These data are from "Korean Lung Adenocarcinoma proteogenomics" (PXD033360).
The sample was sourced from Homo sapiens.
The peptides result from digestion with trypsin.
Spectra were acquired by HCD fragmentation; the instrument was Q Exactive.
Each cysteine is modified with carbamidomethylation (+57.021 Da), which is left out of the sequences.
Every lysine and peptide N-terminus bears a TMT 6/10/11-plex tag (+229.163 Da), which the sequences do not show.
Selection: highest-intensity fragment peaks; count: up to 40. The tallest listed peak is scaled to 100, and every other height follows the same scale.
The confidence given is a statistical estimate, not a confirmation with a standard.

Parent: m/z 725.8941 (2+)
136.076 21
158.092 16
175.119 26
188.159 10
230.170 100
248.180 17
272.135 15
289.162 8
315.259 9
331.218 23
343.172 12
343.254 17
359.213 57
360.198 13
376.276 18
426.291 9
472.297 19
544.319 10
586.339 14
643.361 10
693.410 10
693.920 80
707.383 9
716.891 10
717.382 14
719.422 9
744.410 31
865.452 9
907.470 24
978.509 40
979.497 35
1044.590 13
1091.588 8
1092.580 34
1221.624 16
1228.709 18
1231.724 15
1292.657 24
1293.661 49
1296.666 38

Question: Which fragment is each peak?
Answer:
175.119,y1
289.162,y3
360.198,y4
544.319,y6
707.383,y7
865.452,y9
979.497,y10
1092.580,y11
359.213,b1
472.297,b2
586.339,b3
643.361,b4
744.410,b5
907.470,b6
978.509,b7
1091.588,b8
158.092,y1-NH3
272.135,y3-NH3
343.172,y4-NH3
331.218,a1
716.891,prec-H2O^2
717.382,prec-NH3^2
136.076,Y immonium
230.170,intact tag

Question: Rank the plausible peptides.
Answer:
1) ELNGTYAIAGGR (high, 99%)

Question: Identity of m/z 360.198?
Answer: What appears at m/z 360.198 is y4, namely the last 4 residues (AGGR), charge 1+.

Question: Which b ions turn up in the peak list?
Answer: b1, b2, b3, b4, b5, b6, b7 and b8.

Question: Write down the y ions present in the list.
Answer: y1, y3, y4, y6, y7, y9, y10 and y11.

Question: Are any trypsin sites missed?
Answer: No, none.